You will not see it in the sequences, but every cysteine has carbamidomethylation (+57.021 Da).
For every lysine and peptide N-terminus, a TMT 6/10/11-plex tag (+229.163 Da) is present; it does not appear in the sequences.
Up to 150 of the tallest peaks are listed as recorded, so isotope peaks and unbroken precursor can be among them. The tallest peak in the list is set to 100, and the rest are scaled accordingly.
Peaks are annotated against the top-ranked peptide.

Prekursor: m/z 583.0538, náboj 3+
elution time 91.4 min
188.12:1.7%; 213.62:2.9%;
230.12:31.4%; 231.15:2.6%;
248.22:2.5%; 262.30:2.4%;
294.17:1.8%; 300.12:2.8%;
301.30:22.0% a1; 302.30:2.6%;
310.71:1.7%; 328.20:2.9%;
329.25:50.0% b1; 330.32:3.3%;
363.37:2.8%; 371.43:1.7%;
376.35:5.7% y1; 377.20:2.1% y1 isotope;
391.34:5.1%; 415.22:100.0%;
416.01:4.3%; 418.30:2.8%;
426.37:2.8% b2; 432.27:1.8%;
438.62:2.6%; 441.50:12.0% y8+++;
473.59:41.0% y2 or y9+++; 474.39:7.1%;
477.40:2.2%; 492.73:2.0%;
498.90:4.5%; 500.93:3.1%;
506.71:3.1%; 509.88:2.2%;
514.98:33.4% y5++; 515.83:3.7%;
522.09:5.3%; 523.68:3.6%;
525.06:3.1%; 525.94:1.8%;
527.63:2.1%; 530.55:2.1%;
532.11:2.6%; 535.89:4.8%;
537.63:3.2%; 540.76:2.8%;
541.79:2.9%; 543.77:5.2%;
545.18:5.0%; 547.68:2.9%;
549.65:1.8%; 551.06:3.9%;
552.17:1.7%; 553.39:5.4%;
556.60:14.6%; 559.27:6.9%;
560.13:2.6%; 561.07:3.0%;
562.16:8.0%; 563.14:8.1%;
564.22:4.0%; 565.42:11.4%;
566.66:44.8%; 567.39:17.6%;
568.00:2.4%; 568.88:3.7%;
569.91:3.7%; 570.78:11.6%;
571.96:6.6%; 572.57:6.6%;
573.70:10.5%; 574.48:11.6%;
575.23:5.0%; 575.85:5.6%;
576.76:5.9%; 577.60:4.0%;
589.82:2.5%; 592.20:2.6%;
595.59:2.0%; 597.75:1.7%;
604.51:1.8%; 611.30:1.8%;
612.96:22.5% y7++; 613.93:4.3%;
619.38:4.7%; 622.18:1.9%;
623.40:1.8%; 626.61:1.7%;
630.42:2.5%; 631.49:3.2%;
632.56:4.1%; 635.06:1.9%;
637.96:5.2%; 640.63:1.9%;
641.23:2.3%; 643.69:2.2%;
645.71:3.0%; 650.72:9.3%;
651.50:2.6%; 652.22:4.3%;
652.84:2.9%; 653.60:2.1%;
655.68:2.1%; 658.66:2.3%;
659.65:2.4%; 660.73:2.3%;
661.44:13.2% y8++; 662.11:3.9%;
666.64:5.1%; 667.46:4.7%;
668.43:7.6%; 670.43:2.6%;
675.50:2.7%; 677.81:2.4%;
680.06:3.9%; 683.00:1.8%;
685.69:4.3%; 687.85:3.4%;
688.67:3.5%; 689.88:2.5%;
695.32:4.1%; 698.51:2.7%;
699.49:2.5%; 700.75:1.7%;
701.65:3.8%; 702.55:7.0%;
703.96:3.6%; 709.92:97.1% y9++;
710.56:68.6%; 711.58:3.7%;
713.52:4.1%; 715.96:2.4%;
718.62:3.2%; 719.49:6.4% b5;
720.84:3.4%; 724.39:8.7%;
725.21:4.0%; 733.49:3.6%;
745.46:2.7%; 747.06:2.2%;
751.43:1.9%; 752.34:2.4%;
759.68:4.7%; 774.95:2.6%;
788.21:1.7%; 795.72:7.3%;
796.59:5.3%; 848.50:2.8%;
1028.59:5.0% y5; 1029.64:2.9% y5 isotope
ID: VPPPVPTKPK, probability 0.99
Modifications: only the fixed ones | Monoisotopic mass: 1746.1376 Da | Share of listed intensity explained: 29% | Cleavages seen: 5 of 9 | Protein match: Apoptosis-stimulating of p53 protein 2 (TP53BP2, Q13625) | Protein's organism: Homo sapiens | Observed mass: 1746.140 Da

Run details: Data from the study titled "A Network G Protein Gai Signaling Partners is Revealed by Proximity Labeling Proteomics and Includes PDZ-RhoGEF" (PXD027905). Taxonomy: Homo sapiens. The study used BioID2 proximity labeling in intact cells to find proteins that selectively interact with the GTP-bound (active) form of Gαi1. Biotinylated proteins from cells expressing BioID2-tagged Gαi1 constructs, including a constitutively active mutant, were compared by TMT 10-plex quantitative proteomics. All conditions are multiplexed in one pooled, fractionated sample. Digestion protease: trypsin. Fragment spectra were generated by CID and measured on Orbitrap Fusion. Low-resolution MS/MS; allow 0.5 m/z on fragment masses.